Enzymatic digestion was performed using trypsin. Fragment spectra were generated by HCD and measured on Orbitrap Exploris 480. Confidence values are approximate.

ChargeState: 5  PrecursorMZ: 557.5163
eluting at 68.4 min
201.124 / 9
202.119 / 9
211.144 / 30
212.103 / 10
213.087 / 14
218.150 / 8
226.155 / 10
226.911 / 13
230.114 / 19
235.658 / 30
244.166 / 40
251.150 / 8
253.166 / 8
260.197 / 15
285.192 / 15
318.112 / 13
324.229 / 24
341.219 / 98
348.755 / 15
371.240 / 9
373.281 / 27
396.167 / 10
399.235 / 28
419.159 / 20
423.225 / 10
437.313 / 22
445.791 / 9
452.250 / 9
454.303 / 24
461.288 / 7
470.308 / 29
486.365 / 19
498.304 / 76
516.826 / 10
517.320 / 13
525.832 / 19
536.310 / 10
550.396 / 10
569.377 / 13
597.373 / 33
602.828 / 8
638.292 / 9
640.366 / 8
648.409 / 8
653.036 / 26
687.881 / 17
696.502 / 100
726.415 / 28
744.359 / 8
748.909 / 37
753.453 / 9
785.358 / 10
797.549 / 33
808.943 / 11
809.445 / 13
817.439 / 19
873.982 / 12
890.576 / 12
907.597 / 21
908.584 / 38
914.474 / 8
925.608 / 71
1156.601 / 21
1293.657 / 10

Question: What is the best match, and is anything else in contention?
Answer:
- LREVVETPLLHPERFVN[Deamidated]LGIEPPK 90%

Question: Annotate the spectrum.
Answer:
244.166  y(2)
341.219  y(3)
640.366  y(6)
753.453  y(7)
748.909  y(13)++
817.439  y(14)++
873.982  y(15)++
653.036  y(17)+++
399.235  b(3)
498.304  b(4)
597.373  b(5)
726.415  b(6)
226.155  y(2)-H2O
452.250  y(4)-H2O
253.166  b(2)-NH3
809.445  b(7)-H2O
371.240  a(3)
470.308  a(4)
569.377  a(5)
324.229  int(PLL)
461.288  int(PLLH)